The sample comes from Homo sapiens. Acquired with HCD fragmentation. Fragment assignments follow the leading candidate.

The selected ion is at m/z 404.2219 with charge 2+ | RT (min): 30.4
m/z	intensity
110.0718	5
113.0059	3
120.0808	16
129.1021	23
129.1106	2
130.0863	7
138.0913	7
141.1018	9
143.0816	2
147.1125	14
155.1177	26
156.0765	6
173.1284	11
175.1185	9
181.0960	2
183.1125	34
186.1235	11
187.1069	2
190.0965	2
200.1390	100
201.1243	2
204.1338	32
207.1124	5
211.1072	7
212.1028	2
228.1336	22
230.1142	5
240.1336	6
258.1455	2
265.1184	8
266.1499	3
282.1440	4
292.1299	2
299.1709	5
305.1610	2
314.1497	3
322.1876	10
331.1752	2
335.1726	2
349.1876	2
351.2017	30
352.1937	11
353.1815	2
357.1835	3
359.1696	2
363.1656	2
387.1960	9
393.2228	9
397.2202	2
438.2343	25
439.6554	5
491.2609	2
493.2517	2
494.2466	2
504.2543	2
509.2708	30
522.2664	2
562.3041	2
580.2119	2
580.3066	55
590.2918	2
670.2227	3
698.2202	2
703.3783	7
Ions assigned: 200.1390 [a2] | 580.3066 [y6] | 204.1338 [y2] | 351.2017 [y3] | 509.2708 [y5] | 438.2343 [y4] | 129.1021 [y1-H2O] | 228.1336 [b2] | 120.0808 [immonium F] | 147.1125 [y1] | 186.1235 [y2-H2O] | 352.1937 [b4-H2O] | 211.1072 [b2-NH3] | 130.0863 [y1-NH3] | 299.1709 [b3] | 230.1142 [int AAS] | 282.1440 [b3-NH3] | 212.1028 [int AAS-H2O] | 491.2609 [y5-H2O] | 363.1656 [int ASFG] | 143.0816 [int AA] | 353.1815 [b4-NH3] | 187.1069 [y2-NH3] | 292.1299 [int SFG]
Putative IDs:
1. NLAASFGK - very strong, 99%
Modified residues: none | Formula: C36H58N10O11 | Monoisotopic mass: 806.4287 Da | Explained intensity: 65% | Cleavages seen: 6 of 7 | Protein match: Dihydrolipoyl dehydrogenase, mitochondrial (DLD, P09622) | Position in protein: 498-505 | Organism: Homo sapiens | Observed mass: 806.429 Da | Residues the ladder does not order: N1-L2